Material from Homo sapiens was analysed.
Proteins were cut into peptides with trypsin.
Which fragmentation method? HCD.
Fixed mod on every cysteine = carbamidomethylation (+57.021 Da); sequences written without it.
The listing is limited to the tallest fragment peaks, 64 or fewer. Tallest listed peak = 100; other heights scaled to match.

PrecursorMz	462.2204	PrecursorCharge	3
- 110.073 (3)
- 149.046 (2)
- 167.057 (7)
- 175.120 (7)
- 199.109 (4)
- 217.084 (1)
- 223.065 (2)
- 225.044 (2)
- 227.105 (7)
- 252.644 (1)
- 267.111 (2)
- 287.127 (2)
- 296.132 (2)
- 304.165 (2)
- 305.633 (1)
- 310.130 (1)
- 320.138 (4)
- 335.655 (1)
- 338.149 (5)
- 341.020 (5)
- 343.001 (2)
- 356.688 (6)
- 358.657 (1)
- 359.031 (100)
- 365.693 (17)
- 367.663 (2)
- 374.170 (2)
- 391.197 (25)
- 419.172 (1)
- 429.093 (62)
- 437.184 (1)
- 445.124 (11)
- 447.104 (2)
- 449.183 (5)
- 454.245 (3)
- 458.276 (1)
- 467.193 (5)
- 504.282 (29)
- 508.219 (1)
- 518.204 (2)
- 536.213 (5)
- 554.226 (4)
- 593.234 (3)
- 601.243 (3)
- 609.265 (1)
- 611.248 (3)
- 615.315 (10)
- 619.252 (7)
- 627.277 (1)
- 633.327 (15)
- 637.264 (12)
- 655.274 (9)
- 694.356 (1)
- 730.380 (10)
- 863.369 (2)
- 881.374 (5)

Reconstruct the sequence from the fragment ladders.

In neutral form, the 3+ precursor at m/z 462.2204 has a mass of 1383.639 Da.

From the C-terminus, the y series, with water plus one proton (19.018) as its origin:
y1 175.120: +156.102 = R
y2 304.165: +129.045 = E
y3 391.197: +87.032 = S
y4 504.282: +113.085 = L/I
y5 633.327: +129.045 = E
y6 730.380: +97.053 = P
What is left from the last y ion to MH+: 654.27 = a gap that this step does not resolve

b ladder (N-terminus first), start = proton (1.007):
b? 338.149: +337.142 = a gap that this step does not resolve
b? 467.193: +129.044 = E
b? 554.226: +87.033 = S
b? 655.274: +101.048 = T
b? 881.374: +226.100 = maybe E + P; order not shown

Reading, N- to C-terminus: (337.142 Da)ESTPELSER (unresolved stretches are given as masses). Leu and Ile weigh the same, so both are written L.

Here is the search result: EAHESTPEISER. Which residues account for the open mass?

EAH weighs 337.139, for the gap of 337.142.
Total: 1383.627 Da calculated, 1383.639 Da from the precursor.

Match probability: 0.99
Peaks accounted for: 110.073 is imm. H, 175.120 is y1, 199.109 is int TP, 217.084 is int ES, 227.105 is int PE, 252.644 is y4^2+, 267.111 is int HE, 304.165 is y2, 320.138 is b3-H2O, 338.149 is b3, 356.688 is y6-H2O^2+, 365.693 is y6^2+, 367.663 is b7-H2O^2+, 374.170 is y3-NH3, 391.197 is y3, 449.183 is b4-H2O, 467.193 is b4, 504.282 is y4, 536.213 is b5-H2O, 554.226 is b5, 615.315 is y5-H2O, 627.277 is a6, 633.327 is y5, 637.264 is b6-H2O, 655.274 is b6, 730.380 is y6, 863.369 is b8-H2O, 881.374 is b8